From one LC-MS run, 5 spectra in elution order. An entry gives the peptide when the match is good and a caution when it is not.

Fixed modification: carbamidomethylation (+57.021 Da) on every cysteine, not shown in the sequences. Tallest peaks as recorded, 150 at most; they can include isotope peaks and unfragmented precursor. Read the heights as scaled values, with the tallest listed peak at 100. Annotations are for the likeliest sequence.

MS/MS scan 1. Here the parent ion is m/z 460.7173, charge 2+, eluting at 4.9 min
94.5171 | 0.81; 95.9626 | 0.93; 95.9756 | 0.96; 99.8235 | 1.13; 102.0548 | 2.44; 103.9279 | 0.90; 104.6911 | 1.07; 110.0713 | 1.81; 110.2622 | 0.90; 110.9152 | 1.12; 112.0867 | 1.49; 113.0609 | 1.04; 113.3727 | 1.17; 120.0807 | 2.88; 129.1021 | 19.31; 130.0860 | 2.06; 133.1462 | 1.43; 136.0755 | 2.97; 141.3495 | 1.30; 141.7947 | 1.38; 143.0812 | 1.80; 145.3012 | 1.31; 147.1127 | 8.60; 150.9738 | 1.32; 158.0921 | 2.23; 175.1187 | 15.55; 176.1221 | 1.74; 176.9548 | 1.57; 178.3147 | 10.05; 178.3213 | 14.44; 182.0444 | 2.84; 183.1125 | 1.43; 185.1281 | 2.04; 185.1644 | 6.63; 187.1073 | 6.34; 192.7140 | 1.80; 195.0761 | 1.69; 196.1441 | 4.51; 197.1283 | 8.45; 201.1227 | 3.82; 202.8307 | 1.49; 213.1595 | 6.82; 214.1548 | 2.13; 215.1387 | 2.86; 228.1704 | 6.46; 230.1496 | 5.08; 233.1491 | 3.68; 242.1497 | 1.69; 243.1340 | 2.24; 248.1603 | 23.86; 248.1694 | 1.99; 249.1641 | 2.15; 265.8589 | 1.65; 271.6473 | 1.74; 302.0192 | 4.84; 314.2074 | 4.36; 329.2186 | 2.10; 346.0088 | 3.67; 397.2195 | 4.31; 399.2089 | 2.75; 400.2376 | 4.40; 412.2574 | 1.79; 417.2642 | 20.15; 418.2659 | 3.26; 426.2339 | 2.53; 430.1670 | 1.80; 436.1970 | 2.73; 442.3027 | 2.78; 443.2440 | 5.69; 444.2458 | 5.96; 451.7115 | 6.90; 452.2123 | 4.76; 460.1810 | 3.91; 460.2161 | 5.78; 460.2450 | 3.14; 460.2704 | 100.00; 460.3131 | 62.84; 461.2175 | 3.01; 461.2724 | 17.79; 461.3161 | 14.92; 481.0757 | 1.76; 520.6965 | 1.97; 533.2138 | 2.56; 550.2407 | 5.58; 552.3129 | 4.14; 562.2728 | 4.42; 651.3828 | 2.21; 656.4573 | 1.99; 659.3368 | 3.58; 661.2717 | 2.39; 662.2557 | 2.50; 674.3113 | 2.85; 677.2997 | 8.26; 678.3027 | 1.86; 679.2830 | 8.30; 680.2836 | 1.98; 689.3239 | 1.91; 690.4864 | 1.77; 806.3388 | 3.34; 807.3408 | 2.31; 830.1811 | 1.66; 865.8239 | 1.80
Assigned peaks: 175.1187 is y1 +R, 399.2089 is y3 +HS, 562.2728 is y4 +Y, 677.2997 is y5 +D, 806.3388 is y6 +E, 243.1340 is b2 +LE, 158.0921 is y1-NH3, 215.1387 is a2, 460.2161 is parent^2, 102.0548 is Imm-E, 110.0713 is Imm-H, 112.0867 is Imm-R-NH3, 136.0755 is Imm-Y, 176.1221 is y1 iso1, 678.3027 is y5 iso1, 807.3408 is y6 iso1
Plausible peptides: {"LEDYHSR selected as M+1": 0.80, "QLENTCR": 0.05}

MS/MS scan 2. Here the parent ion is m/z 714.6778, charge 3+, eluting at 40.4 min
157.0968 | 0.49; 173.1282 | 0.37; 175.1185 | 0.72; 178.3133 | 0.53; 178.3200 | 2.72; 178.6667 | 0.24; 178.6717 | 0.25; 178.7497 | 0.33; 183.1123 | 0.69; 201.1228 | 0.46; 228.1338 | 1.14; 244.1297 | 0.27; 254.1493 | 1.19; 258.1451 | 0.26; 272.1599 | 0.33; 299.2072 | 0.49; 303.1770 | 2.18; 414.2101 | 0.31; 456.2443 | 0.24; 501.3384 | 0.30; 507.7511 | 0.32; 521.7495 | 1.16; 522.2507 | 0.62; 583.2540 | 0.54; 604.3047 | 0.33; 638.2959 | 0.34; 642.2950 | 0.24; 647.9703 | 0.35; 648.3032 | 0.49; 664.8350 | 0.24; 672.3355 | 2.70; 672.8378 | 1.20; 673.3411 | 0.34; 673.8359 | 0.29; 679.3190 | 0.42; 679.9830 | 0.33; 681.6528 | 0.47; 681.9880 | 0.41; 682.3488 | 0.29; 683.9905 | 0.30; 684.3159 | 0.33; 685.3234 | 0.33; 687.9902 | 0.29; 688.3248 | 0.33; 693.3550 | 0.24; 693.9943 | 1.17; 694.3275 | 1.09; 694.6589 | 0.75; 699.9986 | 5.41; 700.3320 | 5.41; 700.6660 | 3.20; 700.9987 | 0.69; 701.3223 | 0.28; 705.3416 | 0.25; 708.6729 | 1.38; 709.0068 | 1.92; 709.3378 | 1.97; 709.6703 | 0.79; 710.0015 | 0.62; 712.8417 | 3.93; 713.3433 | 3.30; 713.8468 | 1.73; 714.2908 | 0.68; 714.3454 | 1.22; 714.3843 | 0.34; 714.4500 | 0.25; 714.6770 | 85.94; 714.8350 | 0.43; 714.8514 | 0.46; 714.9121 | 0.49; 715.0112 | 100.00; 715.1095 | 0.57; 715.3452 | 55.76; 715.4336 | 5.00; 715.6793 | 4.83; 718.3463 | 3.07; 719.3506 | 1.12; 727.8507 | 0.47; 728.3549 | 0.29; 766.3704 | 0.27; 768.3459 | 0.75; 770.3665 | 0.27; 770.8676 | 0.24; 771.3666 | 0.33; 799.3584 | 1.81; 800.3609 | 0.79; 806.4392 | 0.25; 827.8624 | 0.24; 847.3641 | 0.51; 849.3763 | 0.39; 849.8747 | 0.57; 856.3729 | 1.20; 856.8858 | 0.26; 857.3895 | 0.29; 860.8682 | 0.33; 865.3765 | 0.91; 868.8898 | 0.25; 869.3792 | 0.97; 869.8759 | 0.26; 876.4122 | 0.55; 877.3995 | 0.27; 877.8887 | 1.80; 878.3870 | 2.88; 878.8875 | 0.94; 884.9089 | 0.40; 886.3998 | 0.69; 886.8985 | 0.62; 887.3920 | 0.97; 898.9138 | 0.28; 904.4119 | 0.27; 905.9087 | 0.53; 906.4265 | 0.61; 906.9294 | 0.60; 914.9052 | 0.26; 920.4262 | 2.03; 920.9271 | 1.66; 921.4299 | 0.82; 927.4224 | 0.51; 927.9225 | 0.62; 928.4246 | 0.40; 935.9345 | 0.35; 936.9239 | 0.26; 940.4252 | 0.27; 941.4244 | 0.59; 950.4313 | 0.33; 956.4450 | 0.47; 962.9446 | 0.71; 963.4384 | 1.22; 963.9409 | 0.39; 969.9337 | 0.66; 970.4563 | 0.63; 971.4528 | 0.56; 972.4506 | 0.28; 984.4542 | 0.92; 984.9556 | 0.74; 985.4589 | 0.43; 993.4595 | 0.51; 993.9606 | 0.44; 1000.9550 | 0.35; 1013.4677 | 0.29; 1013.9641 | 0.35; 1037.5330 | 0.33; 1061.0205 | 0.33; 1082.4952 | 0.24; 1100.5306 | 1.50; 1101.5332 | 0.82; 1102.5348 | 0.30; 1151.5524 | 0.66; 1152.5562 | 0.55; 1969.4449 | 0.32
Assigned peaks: 175.1185 is y1 +R, 303.1770 is y3 +AG, 604.3047 is y6 +ATE, 718.3463 is y7 +N, 904.4119 is y9 +AD, 1100.5306 is y11 +PV, 672.3355 is y13^2 +SR, 935.9345 is y18^2, 647.9703 is y19^3 +A, 681.6528 is y20^3 +T, 201.1228 is b2 +VT, 272.1599 is b3 +A, 799.3584 is b8, 521.7495 is b10^2 +SR, 712.8417 is b14^2, 920.4262 is b18^2, 984.4542 is b20^2 +AG, 414.2101 is y4-H2O, 701.3223 is y7-NH3, 887.3920 is y9-NH3, 849.3763 is y16-NH3^2, 877.3995 is y17-H2O^2, 877.8887 is y17-NH3^2, 927.4224 is y18-NH3^2, 962.9446 is y19-NH3^2, 1013.4677 is y20-NH3^2, 183.1123 is b2-H2O, 254.1493 is b3-H2O, 173.1282 is a2, 771.3666 is a8, 708.6729 is parent-H2O^3, 714.6770 is parent^3, 157.0968 is VG internal, 228.1338 is AVG internal, 522.2507 is b10^2 iso1, 648.3032 is y19^3 iso1, 672.8378 is y13^2 iso1, 673.3411 is y13^2 iso2, 681.9880 is y20^3 iso1, 709.0068 is parent-H2O^3 iso1, 709.3378 is parent-H2O^3 iso2, 709.6703 is parent-H2O^3 iso3, 713.3433 is b14^2 iso1, 713.8468 is b14^2 iso2, 714.3454 is b14^2 iso3, 719.3506 is y7 iso1, 800.3609 is b8 iso1, 849.8747 is y16-NH3^2 iso1, 878.3870 is y17-NH3^2 iso1, 878.8875 is y17-NH3^2 iso2, 920.9271 is b18^2 iso1, 921.4299 is b18^2 iso2, 927.9225 is y18-NH3^2 iso1, 928.4246 is y18-NH3^2 iso2, 963.4384 is y19-NH3^2 iso1, 963.9409 is y19-NH3^2 iso2, 984.9556 is b20^2 iso1, 985.4589 is b20^2 iso2, 1013.9641 is y20-NH3^2 iso1, 1101.5332 is y11 iso1, 1102.5348 is y11 iso2
Plausible peptides: {"VTAVGYGESRPVADNATEAGR with a sodium ion in place of a proton (+21.982 Da) (unlocalised)": 0.90}

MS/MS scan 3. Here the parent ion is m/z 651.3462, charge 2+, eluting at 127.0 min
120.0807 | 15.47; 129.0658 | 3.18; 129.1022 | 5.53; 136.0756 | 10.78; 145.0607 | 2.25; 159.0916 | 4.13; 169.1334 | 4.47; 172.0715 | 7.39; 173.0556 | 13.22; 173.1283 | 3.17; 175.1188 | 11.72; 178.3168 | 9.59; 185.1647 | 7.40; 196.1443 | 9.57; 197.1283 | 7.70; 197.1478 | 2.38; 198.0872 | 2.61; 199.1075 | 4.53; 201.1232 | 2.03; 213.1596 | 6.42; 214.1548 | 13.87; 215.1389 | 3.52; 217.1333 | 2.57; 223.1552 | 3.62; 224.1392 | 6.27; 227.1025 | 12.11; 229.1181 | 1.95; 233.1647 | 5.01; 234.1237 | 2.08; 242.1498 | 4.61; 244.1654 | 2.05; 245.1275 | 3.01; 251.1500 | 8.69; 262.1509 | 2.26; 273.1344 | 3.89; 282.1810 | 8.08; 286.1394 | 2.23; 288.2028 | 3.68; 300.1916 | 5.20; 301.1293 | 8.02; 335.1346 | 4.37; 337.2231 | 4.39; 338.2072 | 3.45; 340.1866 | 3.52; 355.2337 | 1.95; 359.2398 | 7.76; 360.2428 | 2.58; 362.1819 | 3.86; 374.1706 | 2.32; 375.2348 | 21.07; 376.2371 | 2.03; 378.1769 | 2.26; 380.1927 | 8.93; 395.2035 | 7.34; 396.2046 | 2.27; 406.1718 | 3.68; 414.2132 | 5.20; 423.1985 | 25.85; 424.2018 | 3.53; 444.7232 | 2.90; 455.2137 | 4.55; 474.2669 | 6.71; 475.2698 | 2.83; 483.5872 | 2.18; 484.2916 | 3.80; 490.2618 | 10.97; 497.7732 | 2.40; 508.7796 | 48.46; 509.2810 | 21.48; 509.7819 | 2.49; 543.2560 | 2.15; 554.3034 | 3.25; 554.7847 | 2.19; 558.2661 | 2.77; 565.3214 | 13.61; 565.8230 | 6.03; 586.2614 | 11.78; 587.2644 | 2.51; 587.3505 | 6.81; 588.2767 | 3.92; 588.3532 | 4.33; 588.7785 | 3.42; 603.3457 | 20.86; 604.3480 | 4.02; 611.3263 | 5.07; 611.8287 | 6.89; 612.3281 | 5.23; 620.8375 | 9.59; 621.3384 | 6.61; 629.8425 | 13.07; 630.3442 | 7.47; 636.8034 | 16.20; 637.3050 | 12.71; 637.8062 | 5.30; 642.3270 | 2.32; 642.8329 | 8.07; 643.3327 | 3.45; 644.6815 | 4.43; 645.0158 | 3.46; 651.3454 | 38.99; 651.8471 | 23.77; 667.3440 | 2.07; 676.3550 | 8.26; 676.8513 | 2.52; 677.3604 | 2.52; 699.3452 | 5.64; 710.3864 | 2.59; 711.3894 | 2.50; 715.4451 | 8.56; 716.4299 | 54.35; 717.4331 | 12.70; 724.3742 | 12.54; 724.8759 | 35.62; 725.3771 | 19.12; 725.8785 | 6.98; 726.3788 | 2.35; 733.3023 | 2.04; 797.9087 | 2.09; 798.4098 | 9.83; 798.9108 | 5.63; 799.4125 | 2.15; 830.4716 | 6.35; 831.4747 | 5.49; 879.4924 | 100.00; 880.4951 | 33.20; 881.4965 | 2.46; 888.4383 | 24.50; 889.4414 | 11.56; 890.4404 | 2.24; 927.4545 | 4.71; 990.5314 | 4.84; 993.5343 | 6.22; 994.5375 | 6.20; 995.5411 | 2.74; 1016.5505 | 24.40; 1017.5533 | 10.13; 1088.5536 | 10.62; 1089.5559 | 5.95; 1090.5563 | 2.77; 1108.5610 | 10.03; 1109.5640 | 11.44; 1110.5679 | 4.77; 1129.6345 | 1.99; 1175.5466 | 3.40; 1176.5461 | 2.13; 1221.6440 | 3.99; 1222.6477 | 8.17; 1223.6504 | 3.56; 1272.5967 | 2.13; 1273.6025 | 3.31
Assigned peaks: 175.1188 is y1 +R, 262.1509 is y2 +S, 375.2348 is y3 +L, 490.2618 is y4 +D, 603.3457 is y5 +L, 716.4299 is y6 +L, 879.4924 is y7 +Y, 1016.5505 is y8 +H, 508.7796 is y8^2, 1129.6345 is y9 +L, 565.3214 is y9^2, 173.0556 is b1 +[Carbamyl]-E, 286.1394 is b2 +L, 423.1985 is b3 +H, 586.2614 is b4 +Y, 699.3452 is b5 +L, 927.4545 is b7 +LD, 245.1275 is y2-NH3, 1109.5640 is b9-H2O, 145.0607 is a1, 395.2035 is a3, 558.2661 is a4, 642.8329 is parent-NH3^2, 651.3454 is parent^2, 173.1283 is LS-CO internal, 201.1232 is LS internal, 223.1552 is LH-CO internal, 229.1181 is LD internal, 251.1500 is LH internal, 273.1344 is HY-CO internal, 301.1293 is HY internal, 414.2132 is LHY internal, 136.0756 is Imm-Y, 376.2371 is y3 iso1, 396.2046 is a3 iso1, 424.2018 is b3 iso1, 509.2810 is y8^2 iso1, 509.7819 is y8^2 iso2, 565.8230 is y9^2 iso1, 587.2644 is b4 iso1, 604.3480 is y5 iso1, 643.3327 is parent-NH3^2 iso1, 651.8471 is parent^2 iso1, 717.4331 is y6 iso1, 880.4951 is y7 iso1, 881.4965 is y7 iso2, 1017.5533 is y8 iso1, 1110.5679 is b9-H2O iso1
Plausible peptides: {"[Carbamyl]-ELHYLLDLSR": 0.90}
Mods: carbamylation on the N-terminus; Chemical formula: C58H92N16O18; Monoisotopic mass: 1300.6776 Da; Explained intensity: 51%; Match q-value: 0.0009; Order taken from the database: none

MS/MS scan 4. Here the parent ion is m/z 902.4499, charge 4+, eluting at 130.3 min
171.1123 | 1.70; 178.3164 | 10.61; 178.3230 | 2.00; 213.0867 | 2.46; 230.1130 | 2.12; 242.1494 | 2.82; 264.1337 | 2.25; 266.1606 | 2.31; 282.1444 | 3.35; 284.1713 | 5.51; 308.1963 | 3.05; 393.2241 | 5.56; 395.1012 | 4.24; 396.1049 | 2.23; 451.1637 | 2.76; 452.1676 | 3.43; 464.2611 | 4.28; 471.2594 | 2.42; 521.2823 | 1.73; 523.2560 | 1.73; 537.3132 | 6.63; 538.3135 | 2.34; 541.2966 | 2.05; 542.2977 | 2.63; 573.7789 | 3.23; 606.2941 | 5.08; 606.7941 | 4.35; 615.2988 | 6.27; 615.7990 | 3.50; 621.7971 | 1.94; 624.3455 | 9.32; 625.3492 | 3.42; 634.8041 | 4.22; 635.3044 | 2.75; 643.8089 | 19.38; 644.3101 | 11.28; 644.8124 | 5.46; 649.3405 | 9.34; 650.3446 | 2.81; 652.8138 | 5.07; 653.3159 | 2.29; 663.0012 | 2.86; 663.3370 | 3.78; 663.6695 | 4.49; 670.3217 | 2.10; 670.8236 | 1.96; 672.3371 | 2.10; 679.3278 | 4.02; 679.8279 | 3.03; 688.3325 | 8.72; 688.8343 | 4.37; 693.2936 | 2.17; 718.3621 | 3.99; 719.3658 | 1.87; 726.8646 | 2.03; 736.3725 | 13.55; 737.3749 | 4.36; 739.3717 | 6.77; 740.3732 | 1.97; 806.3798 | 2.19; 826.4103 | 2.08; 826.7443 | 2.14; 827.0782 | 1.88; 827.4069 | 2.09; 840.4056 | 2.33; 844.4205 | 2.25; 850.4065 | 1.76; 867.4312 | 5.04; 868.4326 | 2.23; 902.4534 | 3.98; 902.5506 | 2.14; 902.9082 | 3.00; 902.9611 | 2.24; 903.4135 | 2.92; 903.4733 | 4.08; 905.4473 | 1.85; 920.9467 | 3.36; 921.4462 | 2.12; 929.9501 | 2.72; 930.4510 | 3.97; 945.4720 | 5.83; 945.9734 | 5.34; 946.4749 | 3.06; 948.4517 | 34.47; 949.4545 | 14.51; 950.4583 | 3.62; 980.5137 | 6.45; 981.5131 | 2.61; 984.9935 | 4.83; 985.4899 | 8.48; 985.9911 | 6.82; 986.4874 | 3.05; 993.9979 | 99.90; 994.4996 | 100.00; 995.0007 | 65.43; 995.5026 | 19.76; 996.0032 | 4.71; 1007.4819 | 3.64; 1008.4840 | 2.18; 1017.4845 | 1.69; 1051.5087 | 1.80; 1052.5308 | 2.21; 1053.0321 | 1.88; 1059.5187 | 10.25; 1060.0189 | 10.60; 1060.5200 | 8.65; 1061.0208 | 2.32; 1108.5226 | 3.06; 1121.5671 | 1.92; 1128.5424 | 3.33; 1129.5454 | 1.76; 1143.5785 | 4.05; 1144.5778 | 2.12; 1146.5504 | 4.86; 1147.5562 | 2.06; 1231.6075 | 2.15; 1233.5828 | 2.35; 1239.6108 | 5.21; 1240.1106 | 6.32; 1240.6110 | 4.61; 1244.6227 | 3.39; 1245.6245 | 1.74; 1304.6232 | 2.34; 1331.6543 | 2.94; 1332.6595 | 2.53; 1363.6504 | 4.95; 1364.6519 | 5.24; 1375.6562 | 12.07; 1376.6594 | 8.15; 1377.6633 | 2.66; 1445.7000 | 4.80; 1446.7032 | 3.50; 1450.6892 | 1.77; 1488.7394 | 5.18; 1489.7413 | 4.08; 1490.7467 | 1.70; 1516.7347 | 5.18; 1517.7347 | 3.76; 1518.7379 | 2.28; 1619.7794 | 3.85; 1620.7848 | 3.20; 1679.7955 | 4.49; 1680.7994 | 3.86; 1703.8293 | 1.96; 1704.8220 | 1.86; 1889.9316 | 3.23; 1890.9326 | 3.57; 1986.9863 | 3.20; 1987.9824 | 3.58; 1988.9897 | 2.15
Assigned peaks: 284.1713 is y2 +HK, 537.3132 is y5 +PGV, 624.3455 is y6 +S, 739.3717 is y7 +D, 867.4312 is y8 +Q, 980.5137 is y9 +L, 1143.5785 is y10 +Y, 1244.6227 is y11 +T, 1331.6543 is y12 +S, 1445.7000 is y13 +N, 1516.7347 is y14 +A, 1679.7955 is y15 +Y, 840.4056 is y15^2, 1889.9316 is y17 +PI, 945.4720 is y17^2, 1986.9863 is y18 +P, 993.9979 is y18^2, 663.0012 is y18^3, 1059.5187 is y19^2 +M, 948.4517 is b9, 523.2560 is b10^2 +P, 1146.5504 is b11 +T, 573.7789 is b11^2, 1304.6232 is b13 +TG, 652.8138 is b13^2, 1375.6562 is b14 +A, 688.3325 is b14^2, 1488.7394 is b15 +L, 1619.7794 is b16 +M, 266.1606 is y2-H2O, 850.4065 is y8-NH3, 984.9935 is y18-H2O^2, 985.4899 is y18-NH3^2, 1128.5424 is b11-H2O, 615.2988 is b12-H2O^2, 643.8089 is b13-H2O^2, 679.3278 is b14-H2O^2, 213.0867 is PD internal, 230.1130 is TGA internal, 242.1494 is LQ internal, 308.1963 is PPI internal, 471.2594 is PPIY internal, 541.2966 is PTTGAL internal, 542.2977 is PPIYA internal, 538.3135 is y5 iso1, 615.7990 is b12-H2O^2 iso1, 625.3492 is y6 iso1, 644.3101 is b13-H2O^2 iso1, 644.8124 is b13-H2O^2 iso2, 653.3159 is b13^2 iso1, 663.3370 is y18^3 iso1, 663.6695 is y18^3 iso2, 679.8279 is b14-H2O^2 iso1, 688.8343 is b14^2 iso1, 740.3732 is y7 iso1, 868.4326 is y8 iso1, 945.9734 is y17^2 iso1, 946.4749 is y17^2 iso2, 949.4545 is b9 iso1, 950.4583 is b9 iso2, 981.5131 is y9 iso1, 985.9911 is y18-NH3^2 iso1, 986.4874 is y18-NH3^2 iso2, 994.4996 is y18^2 iso1, 995.0007 is y18^2 iso2, 995.5026 is y18^2 iso3, 1060.0189 is y19^2 iso1, 1060.5200 is y19^2 iso2, 1061.0208 is y19^2 iso3, 1129.5454 is b11-H2O iso1, 1144.5778 is y10 iso1, 1147.5562 is b11 iso1, 1245.6245 is y11 iso1, 1332.6595 is y12 iso1, 1376.6594 is b14 iso1, 1377.6633 is b14 iso2, 1446.7032 is y13 iso1, 1489.7413 is b15 iso1, 1490.7467 is b15 iso2, 1517.7347 is y14 iso1, 1518.7379 is y14 iso2, 1620.7848 is b16 iso1, 1680.7994 is y15 iso1, 1890.9326 is y17 iso1, 1987.9824 is y18 iso1, 1988.9897 is y18 iso2
Plausible peptides: {"VIHAGQ[Deamidated]EPDPTTGALMPPIYANSTYLQDSPGVHK selected as M+1": 0.90}
Mods: deamidation on Q6; Chemical formula: C160H245N41O52S; Monoisotopic mass: 3604.7508 Da; Explained intensity: 76%; Order taken from the database: V1-D9, T12-G13, P18-I19, P30-V32, H33-K34

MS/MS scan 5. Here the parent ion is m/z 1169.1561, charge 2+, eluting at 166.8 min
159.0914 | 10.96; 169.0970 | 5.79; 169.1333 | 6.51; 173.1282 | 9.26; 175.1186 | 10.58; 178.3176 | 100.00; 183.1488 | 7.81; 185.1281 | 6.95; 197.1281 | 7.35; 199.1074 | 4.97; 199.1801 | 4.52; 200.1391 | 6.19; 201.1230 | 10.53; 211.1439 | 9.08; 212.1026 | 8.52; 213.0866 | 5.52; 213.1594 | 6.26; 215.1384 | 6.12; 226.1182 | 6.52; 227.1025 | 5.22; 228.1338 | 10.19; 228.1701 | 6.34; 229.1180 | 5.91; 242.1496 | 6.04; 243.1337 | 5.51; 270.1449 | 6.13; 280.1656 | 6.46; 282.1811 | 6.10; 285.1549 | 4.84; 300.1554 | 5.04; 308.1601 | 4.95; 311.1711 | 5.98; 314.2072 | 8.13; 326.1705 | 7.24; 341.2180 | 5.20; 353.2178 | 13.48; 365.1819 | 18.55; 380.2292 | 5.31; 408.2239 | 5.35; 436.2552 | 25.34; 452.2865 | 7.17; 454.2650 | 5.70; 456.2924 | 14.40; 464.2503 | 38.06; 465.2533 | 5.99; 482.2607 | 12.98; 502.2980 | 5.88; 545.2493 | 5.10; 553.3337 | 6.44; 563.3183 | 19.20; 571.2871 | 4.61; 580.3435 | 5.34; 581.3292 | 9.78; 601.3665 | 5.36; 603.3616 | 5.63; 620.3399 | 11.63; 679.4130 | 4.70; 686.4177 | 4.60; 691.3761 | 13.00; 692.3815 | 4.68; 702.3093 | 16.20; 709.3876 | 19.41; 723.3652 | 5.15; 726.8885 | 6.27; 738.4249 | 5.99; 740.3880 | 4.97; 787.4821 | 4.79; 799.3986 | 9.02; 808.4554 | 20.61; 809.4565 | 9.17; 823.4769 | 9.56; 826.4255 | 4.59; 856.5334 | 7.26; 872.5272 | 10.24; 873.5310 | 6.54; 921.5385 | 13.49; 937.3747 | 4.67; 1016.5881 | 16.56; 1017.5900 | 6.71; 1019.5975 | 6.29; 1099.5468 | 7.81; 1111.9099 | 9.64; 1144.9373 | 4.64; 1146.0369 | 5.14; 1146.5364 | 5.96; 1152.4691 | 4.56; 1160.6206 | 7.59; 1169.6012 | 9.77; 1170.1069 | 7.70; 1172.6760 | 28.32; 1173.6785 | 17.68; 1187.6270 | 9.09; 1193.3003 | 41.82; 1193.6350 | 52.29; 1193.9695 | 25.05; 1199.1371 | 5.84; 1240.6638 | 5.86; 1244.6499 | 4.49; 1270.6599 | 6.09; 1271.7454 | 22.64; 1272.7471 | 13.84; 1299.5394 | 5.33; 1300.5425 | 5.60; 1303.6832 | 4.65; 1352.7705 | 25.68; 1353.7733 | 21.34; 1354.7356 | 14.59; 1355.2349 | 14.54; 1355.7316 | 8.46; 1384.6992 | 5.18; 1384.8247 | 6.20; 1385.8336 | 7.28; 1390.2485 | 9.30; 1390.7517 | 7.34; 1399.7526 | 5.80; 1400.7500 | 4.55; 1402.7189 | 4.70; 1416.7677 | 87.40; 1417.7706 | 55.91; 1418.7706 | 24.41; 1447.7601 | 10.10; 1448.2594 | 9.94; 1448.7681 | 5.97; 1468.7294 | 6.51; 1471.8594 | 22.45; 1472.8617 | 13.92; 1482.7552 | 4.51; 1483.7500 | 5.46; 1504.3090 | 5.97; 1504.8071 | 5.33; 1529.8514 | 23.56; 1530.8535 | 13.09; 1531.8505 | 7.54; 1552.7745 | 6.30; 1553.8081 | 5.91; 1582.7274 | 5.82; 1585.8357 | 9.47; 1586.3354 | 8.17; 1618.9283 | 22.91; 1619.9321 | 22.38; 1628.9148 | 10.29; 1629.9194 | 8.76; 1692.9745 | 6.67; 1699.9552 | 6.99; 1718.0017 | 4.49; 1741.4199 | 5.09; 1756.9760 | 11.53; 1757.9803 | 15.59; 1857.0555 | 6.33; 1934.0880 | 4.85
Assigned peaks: 175.1186 is y1 +R, 456.2924 is y4 +PAL, 603.3616 is y5 +F, 787.4821 is y7 +AL, 1016.5881 is y9 +TQ, 1172.6760 is y11 +GV, 1271.7454 is y12 +V, 1384.8247 is y13 +I, 1471.8594 is y14 +S, 1618.9283 is y15 +F, 1718.0017 is y16 +V, 702.3093 is b6-NH3, 1160.6206 is parent-NH3^2, 1017.5900 is y9 iso1, 1173.6785 is y11 iso1, 1272.7471 is y12 iso1, 1385.8336 is y13 iso1, 1472.8617 is y14 iso1, 1619.9321 is y15 iso1
Plausible peptides: {"QFQTN[Deamidated]VFSIVGVTQALFPALR": 0.55, "Q[Deamidated]FQTNVFSIVGVTQALFPALR": 0.10, "QFQ[Deamidated]TNVFSIVGVTQALFPALR": 0.10, "QFQTNVFSIVGVTQALFPALR selected as M+1": 0.05}

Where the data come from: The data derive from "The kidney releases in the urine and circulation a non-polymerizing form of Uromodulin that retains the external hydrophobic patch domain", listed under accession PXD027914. The proteins underwent trypsin digestion. Frag. method: HCD.